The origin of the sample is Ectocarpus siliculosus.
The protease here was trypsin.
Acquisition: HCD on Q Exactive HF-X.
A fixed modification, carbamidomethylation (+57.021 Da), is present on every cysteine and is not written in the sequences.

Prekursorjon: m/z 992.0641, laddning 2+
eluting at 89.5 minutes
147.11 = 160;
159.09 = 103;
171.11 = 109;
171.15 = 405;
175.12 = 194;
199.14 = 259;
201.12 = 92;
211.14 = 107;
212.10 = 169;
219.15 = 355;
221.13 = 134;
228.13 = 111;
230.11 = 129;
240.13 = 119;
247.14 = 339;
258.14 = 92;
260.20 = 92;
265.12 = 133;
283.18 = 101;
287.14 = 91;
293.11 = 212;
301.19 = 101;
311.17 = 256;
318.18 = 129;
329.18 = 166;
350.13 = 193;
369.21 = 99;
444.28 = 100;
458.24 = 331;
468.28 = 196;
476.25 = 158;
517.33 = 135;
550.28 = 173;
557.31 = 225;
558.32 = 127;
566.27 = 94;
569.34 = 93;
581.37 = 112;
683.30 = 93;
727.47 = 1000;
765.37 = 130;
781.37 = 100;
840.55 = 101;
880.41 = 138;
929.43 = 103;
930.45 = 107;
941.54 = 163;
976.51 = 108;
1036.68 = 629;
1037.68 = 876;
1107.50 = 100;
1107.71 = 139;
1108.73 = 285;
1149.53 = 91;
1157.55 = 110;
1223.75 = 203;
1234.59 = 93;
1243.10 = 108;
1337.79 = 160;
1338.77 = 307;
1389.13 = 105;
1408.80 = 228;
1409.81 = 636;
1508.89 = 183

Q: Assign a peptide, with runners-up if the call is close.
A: FVAGTVADDAPVIPISAVLK
Posterior probability: 99%

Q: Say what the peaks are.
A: 727.47 is y7 | 1036.68 is y10 | 219.15 is a2 | 247.14 is b2 | 458.24 is b5-H2O | 1408.80 is y14 | 557.31 is b6-H2O | 468.28 is int(PISAV) | 212.10 is int(AGT-H2O) | 329.18 is int(VAGT) | 147.11 is y1 | 476.25 is b5 | 1107.71 is y11 | 517.33 is y5 | 230.11 is int(AGT) | 318.18 is b3 | 240.13 is int(GTV-H2O) | 581.37 is int(PISAVL) | 228.13 is int(VAG) | 929.43 is b10-H2O | 840.55 is y8 | 260.20 is y2 | 258.14 is int(GTV)

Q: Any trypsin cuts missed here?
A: The peptide contains none.

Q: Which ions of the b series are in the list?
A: b2, b3 and b5.

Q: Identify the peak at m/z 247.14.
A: m/z 247.14 corresponds to b2, i.e. the first 2 residues (FV), charge 1+.